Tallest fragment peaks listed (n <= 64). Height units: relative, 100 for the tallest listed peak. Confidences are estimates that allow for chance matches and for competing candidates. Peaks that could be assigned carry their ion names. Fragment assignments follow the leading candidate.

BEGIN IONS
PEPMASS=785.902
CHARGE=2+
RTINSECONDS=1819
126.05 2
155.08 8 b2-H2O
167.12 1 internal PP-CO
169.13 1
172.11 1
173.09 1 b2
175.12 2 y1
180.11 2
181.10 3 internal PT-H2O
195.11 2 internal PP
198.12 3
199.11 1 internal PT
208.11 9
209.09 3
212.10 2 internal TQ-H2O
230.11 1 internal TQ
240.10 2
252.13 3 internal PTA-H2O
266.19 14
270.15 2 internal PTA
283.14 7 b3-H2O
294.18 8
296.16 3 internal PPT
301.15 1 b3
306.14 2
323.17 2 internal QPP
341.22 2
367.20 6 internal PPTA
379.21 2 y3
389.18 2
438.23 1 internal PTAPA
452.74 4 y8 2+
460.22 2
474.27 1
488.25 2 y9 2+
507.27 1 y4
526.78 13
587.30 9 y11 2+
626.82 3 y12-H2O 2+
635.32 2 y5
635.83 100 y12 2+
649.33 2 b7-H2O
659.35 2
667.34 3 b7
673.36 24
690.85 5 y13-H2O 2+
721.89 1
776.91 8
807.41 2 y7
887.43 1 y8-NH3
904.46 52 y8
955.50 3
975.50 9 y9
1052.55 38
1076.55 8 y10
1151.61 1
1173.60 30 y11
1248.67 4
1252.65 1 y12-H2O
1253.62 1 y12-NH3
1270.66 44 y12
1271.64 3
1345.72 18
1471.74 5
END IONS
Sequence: ATQPPTAPATQQFGR
Reliability: 99%
Molecular formula: C68H107N21O22
Matched intensity: 66%
Backbone bonds with an ion: 11 of 14
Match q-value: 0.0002
From protein: RNA polymerase II degradation factor 1 (SMACR_00817, A0A8S9A1L1)
Location: 556-570
Measured neutral mass: 1569.789 Da
Termini: one end was not made by the enzyme
Order not fixed by the main ion series: A1-T2, A9-T10, F13-G14

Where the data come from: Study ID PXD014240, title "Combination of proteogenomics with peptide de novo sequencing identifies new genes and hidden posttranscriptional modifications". Sample: Sordaria macrospora. Sample conditions: strain: R19027 (wild type); genotype: wild type; genome: PRJNA391581; material: mycelium; time: 7 days; medium: BMM liquid medium; method: trypsin digestion, pH 8. Digest: trypsin.